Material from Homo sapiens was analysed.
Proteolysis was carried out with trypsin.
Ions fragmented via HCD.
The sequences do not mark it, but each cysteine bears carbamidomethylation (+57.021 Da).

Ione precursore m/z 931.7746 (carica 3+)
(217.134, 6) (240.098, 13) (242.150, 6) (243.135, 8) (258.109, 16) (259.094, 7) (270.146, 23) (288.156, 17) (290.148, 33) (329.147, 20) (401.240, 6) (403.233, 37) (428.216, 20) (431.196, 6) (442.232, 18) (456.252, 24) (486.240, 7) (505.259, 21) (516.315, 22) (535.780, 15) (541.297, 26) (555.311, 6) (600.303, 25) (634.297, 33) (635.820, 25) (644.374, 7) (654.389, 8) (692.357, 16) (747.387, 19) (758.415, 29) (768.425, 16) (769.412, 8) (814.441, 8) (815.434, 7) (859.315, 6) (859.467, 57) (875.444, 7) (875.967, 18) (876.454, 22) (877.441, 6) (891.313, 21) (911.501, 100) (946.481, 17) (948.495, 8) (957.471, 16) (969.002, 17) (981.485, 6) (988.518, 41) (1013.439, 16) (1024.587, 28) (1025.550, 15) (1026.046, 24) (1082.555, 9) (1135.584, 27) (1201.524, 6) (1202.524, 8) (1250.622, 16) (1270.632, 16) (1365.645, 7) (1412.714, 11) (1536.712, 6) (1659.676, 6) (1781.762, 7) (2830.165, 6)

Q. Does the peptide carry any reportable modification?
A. No, there is none to report.

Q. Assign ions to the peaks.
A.
859.467  y7+
988.518  y8+
403.233  y3+
290.148  y2+
758.415  y6+
1135.584  y9+
541.297  b5+
516.315  y4+
329.147  int. AEQ
428.216  b4+
442.232  int. AEQI
1013.439  y17++
768.425  b7+
1250.622  y10+
654.389  b6+
644.374  y5+
1781.762  y15+
486.240  y8-NH3++
1365.645  y11+
431.196  int. PFGE

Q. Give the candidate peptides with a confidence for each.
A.
1. VAEQIINPFGEDDDDFETNQLIDR	99%

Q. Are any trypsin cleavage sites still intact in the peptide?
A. No missed cleavages.

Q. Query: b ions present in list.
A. b4, b5, b6 and b7.

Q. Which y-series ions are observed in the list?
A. y2, y3, y4, y5, y6, y7, y8, y9, y10, y11, y15 and y17.

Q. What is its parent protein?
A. Bestrophin-4 (BEST4, Q8NFU0), residues 305 to 328.